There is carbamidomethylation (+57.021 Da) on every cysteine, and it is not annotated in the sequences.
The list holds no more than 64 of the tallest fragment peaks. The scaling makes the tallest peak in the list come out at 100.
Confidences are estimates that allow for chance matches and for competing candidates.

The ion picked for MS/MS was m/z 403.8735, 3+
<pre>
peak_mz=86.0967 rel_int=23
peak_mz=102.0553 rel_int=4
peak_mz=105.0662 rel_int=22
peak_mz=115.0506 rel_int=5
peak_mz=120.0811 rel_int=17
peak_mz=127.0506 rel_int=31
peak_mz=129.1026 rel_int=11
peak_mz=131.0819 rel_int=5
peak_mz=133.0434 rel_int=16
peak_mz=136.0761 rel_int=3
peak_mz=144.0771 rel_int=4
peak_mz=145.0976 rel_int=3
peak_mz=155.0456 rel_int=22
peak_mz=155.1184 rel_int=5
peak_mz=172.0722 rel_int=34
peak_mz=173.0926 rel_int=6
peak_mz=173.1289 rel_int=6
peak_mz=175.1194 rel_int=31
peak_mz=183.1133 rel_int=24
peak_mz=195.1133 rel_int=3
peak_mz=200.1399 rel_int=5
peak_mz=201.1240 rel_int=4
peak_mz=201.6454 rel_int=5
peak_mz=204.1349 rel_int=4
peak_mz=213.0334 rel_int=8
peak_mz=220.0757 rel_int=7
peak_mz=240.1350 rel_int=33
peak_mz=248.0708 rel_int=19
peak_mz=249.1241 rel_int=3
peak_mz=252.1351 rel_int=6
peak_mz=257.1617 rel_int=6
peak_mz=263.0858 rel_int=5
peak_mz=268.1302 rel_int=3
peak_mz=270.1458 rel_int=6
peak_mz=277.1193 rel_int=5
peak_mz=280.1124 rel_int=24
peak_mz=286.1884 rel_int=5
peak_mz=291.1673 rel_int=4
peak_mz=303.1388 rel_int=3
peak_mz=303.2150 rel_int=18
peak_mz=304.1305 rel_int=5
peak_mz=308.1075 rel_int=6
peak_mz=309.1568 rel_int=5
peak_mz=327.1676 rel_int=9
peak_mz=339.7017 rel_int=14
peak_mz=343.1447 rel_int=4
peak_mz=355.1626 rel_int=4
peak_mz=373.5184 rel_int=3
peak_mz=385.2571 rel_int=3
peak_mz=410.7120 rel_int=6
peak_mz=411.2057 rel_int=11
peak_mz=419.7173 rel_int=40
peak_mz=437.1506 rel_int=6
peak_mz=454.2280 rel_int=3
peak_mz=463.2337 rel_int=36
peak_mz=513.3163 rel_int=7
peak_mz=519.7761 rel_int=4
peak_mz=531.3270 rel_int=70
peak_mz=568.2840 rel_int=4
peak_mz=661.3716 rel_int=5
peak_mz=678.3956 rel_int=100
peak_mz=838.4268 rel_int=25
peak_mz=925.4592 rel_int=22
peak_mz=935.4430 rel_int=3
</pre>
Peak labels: 175.12 (y1) | 303.22 (y2) | 201.65 (y3²⁺) | 531.33 (y4) | 678.40 (y5) | 339.70 (y5²⁺) | 838.43 (y6) | 419.72 (y6²⁺) | 925.46 (y7) | 463.23 (y7²⁺) | 309.16 (y7³⁺) | 519.78 (y8²⁺) | 172.07 (b2) | 286.19 (y2-NH3) | 385.26 (y3-NH3) | 513.32 (y4-H2O) | 661.37 (y5-NH3) | 410.71 (y6-H2O²⁺) | 411.21 (y6-NH3²⁺) | 454.23 (y7-H2O²⁺) | 568.28 (y9-NH3²⁺) | 155.05 (b2-NH3) | 268.13 (b3-NH3) | 355.16 (b4-NH3) | 144.08 (a2) | 257.16 (a3) | 173.13 (internal LS-CO) | 183.11 (internal LS-H2O) | 201.12 (internal LS) | 220.08 (internal SC-CO) | 248.07 (internal SC) | 249.12 (internal FE-CO) | 277.12 (internal FE) | 280.11 (internal CF-CO) | 308.11 (internal CF) | 437.15 (internal CFE) | 86.10 (imm(L/I)) | 102.06 (imm(E)) | 120.08 (imm(F)) | 133.04 (imm(C(cam)))
First choice: GNLSCFEVKR
Match confidence: 99%
Next best: none close
Matched intensity: 77%
Precursor neutral mass: 1208.599 Da

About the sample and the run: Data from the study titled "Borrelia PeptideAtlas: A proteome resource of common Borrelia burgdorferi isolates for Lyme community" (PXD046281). organism=Borreliella burgdorferi. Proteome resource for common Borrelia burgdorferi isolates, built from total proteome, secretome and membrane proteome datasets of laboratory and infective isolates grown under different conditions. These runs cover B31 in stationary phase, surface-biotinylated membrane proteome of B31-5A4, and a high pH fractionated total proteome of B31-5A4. Sample conditions: run type: fraction series; strain: B31-5A4; extract: total proteome, high pH reversed-phase fractionation; fraction: fraction 7.